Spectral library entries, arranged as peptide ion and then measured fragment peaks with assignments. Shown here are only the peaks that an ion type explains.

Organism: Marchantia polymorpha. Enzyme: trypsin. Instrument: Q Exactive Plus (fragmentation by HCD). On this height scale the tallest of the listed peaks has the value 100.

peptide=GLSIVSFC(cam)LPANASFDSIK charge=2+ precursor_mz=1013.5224
120.081 8 imm. F
143.117 4 a2
147.112 6 y1
171.112 8 b2
173.128 7 internal-LS-CO
201.123 8 internal-LS
240.133 17 b3-H2O
258.144 23 b3
282.180 4 internal-LPA
300.190 5 internal-SIV
343.233 9 a4
347.227 4 y3
353.217 31 b4-H2O
371.228 15 b4
395.141 5 internal-SFC(cam)
442.301 8 a5
452.289 5 b5-H2O
462.256 6 y4
470.297 6 b5
539.319 5 b6-H2O
573.298 4 y11-NH3^2
609.323 6 y5
696.355 11 y6
767.395 7 y7
846.423 5 b8-H2O
952.474 5 y9
1049.524 100 y10
1162.608 22 y11
1322.639 34 y12
1469.707 20 y13
1556.740 49 y14
1655.808 15 y15
Assignment confidence: 99%

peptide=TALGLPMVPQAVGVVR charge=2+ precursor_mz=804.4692
101.071 5 imm. Q
104.053 4 imm. M
173.092 8 b2
175.118 13 y1
197.127 4 internal-VP
229.099 7 internal-PM
325.186 15 b4-H2O
328.167 7 internal-PMV
343.195 20 b4
413.247 4 y8^2
428.286 9 a5
438.268 7 b5-H2O
456.281 7 b5
576.830 9 y11^2
600.388 7 y6
825.490 38 y8
924.550 5 y9
1152.650 100 y11
1322.741 5 y13
Assignment confidence: 99%

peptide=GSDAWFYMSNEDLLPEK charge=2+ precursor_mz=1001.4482
120.081 13 imm. F
129.102 13 y1-H2O
130.086 6 y1-NH3
136.075 15 imm. Y
147.113 16 y1
159.091 15 imm. W
199.107 5 internal-PE-CO
227.101 14 internal-PE
242.077 9 b3-H2O
258.122 7 internal-AW
260.088 16 b3
276.156 6 y2
303.128 8 a4
331.123 22 b4
355.198 5 y3-H2O
373.207 100 y3
460.178 5 internal-SDAW
486.292 15 y4
499.191 6 b5-H2O
517.203 20 b5
599.373 5 y5
636.273 5 a6
664.268 11 b6
714.396 5 y6
827.323 6 b7
843.445 4 y7
1044.527 21 y9
1175.554 22 y10
1338.621 33 y11
1485.696 29 y12
Assignment confidence: 99%